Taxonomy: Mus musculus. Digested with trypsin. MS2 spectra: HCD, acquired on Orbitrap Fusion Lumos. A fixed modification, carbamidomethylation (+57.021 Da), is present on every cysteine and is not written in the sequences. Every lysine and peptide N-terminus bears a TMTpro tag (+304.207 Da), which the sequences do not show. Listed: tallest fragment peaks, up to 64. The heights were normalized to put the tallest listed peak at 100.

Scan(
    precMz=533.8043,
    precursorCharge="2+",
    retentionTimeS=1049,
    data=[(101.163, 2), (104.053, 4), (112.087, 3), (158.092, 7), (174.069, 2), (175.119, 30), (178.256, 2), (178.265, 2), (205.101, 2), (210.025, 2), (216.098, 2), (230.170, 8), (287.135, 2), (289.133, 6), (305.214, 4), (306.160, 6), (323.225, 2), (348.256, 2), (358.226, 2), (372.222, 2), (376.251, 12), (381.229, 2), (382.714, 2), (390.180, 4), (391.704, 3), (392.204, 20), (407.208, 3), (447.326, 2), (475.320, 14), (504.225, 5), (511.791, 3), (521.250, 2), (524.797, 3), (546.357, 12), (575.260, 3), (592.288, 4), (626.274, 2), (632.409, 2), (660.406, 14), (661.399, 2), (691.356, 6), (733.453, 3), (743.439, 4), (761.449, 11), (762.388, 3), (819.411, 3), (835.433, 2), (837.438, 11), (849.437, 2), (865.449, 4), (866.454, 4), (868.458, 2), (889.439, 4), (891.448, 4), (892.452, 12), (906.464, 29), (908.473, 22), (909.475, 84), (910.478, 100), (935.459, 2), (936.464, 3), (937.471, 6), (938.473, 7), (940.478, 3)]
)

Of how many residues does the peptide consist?
7 residues in total.

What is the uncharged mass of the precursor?
Taking the proton mass 1.00728 off the m/z and then multiplying by 2 gives 1065.594 Da.

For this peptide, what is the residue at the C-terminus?
That is arginine (R).

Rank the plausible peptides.
AVANTMR - confident, 99%

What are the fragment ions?
175.119 y1
660.406 b4
475.320 b2
376.251 b1
546.357 b3
761.449 b5
158.092 y1-NH3
289.133 y2-NH3
306.160 y2
691.356 y6
504.225 y4-NH3
592.288 y5
104.053 imm(M)
305.214 cleaved tag
390.180 y3-NH3
743.439 b5-H2O
524.797 prec-H2O++
407.208 y3
112.087 imm(R-NH3)
575.260 y5-NH3
733.453 a5
348.256 a1
521.250 y4
287.135 int. ANT
632.409 a4
447.326 a2

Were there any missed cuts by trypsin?
Missed sites: 0.

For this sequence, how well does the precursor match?
A theoretical m/z of 533.8036 puts the error at +1.4 ppm.

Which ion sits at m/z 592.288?
The signal at m/z 592.288 is annotated y5: the last 5 residues (ANTMR), charge 1+.